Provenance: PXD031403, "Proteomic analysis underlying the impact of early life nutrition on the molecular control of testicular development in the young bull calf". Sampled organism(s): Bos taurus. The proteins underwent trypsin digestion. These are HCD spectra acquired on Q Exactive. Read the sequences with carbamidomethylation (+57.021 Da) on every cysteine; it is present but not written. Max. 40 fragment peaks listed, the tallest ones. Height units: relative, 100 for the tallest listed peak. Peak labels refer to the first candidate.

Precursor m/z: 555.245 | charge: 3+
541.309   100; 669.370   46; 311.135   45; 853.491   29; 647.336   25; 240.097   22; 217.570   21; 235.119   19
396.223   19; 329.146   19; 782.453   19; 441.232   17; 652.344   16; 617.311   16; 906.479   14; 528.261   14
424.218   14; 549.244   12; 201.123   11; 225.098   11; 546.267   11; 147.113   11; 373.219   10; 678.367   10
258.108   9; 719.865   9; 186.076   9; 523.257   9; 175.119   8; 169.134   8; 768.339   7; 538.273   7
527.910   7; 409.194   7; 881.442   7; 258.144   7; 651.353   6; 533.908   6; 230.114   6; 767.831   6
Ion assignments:
y1 +R	175.119
b2 +HP	235.119
parent-CH4SO+++	533.908
parent-H2O+++	549.244
Best hit: HPVAEYM(+15.99)EHYESR [60%]; else none of these [40%]
Probably mixed in: EQAIQPAPTR (2+), giving b2 258.108, b3 329.146, y3 373.219, y5 541.309, y6 669.370, y7 782.453, y8 853.491